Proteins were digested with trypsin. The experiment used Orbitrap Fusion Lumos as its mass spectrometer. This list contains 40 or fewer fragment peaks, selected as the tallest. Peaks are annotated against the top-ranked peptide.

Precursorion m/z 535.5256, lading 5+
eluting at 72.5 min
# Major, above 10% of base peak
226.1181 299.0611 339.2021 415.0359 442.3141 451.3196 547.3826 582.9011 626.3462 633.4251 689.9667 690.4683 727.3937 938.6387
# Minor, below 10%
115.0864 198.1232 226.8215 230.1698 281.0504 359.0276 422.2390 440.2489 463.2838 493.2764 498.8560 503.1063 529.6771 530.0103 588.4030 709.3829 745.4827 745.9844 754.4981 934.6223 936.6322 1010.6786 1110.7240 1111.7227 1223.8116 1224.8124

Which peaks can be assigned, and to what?
y4 2+ at 547.3826; PQ internal at 226.1181; y6 2+ at 633.4251; y7 2+ M+1 at 690.4683; y5 2+ at 582.9011; y7 2+ at 689.9667; b4 at 727.3937; PQL internal at 339.2021; y1 at 451.3196; b3 at 626.3462; y2 2+ at 442.3141; PQ-CO internal at 198.1232; b2 at 463.2838; b4-H2O at 709.3829; y3 2+ at 498.8560; y8-NH3 2+ M+1 at 745.9844; y8-NH3 2+ at 745.4827; PQLT internal at 440.2489

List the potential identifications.
[+304.2071]-ASYTLTEPQLTAPLK[+304.2071]K[+304.2071]
Estimated probability: 0.99
Other candidates: none

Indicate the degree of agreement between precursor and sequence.
The calculated m/z is 535.5260, so the error is -0.7 ppm.